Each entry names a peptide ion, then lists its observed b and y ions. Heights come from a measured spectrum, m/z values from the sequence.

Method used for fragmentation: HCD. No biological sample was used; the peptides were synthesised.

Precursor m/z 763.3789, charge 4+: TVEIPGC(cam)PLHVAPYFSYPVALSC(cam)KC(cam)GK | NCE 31
```
147.113 <3> (y1+)
201.123 <91> (b2+)
204.134 <4> (y2+)
330.166 <100> (b3+)
364.165 <7> (y3+)
426.707 <1> (y7++)
443.250 <10> (b4+)
462.225 <5> (y8++)
492.260 <3> (y4+)
511.760 <2> (y9++)
552.779 <1> (b10++)
560.286 <36> (y10++)
592.953 <1> (y15+++)
637.832 <1> (b12++)
641.818 <6> (y11++)
652.291 <5> (y5+)
685.334 <2> (y12++)
739.323 <12> (y6+)
758.868 <1> (y13++)
765.387 <4> (y20+++)
840.400 <1> (y14++)
841.424 <1> (b15++)
852.407 <9> (y7+)
854.408 <5> (b8+)
870.089 <2> (y23+++)
888.926 <2> (y15++)
923.444 <12> (y8+)
924.445 <12> (y16++)
1022.512 <5> (y9+)
1119.565 <28> (y10+)
1282.628 <2> (y11+)
1369.660 <2> (y12+)
```

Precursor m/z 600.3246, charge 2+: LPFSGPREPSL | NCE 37
```
132.102 <3> (y1+)
211.144 <14> (b2+)
219.134 <2> (y2+)
316.187 <6> (y3+)
358.213 <1> (b3+)
378.206 <1> (y7++)
378.214 <1> (b7++)
421.722 <1> (y8++)
445.245 <2> (b4+)
495.256 <1> (y9++)
534.777 <5> (b10++)
543.783 <13> (y10++)
601.330 <1> (y5+)
698.383 <15> (y6+)
755.405 <30> (y7+)
842.437 <100> (y8+)
884.462 <2> (b8+)
989.505 <83> (y9+)
1068.547 <2> (b10+)
1086.558 <21> (y10+)
```

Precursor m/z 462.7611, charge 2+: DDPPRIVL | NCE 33
```
132.102 <9> (y1+)
231.061 <12> (b2+)
231.170 <2> (y2+)
291.138 <1> (b5++)
299.208 <2> (y5++)
328.114 <1> (b3+)
344.254 <1> (y3+)
347.734 <100> (y6++)
397.214 <1> (b7++)
405.248 <1> (y7++)
425.167 <1> (b4+)
500.355 <3> (y4+)
581.268 <2> (b5+)
597.408 <45> (y5+)
694.461 <34> (y6+)
793.420 <1> (b7+)
```

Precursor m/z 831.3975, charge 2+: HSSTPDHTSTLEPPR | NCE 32
```
175.119 <11> (y1+)
225.098 <61> (b2+)
272.172 <3> (y2+)
312.130 <6> (b3+)
369.224 <100> (y3+)
413.178 <20> (b4+)
498.267 <7> (y4+)
519.272 <5> (y9++)
611.351 <4> (y5+)
625.258 <13> (b6+)
675.836 <5> (y12++)
712.399 <4> (y6+)
719.352 <7> (y13++)
762.317 <5> (b7+)
762.868 <17> (y14++)
799.431 <16> (y7+)
863.364 <5> (b8+)
900.479 <19> (y8+)
1037.537 <41> (y9+)
1051.444 <2> (b10+)
1152.564 <4> (y10+)
1249.617 <62> (y11+)
1293.571 <22> (b12+)
1350.665 <11> (y12+)
1437.697 <22> (y13+)
1524.729 <11> (y14+)
```

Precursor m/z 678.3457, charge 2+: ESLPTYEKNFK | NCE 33
```
147.113 <8> (y1+)
217.082 <28> (b2+)
294.181 <6> (y2+)
330.166 <3> (b3+)
408.224 <10> (y3+)
414.716 <2> (y6++)
427.219 <1> (b4+)
465.240 <6> (y7++)
513.766 <100> (y8++)
528.266 <1> (b5+)
536.319 <14> (y4+)
570.308 <12> (y9++)
605.293 <1> (b10++)
613.824 <2> (y10++)
665.362 <12> (y5+)
691.330 <1> (b6+)
820.372 <1> (b7+)
828.425 <24> (y6+)
929.473 <22> (y7+)
948.467 <1> (b8+)
1026.526 <80> (y8+)
1062.510 <1> (b9+)
1139.609 <2> (y9+)
1209.579 <1> (b10+)
1226.642 <1> (y10+)
```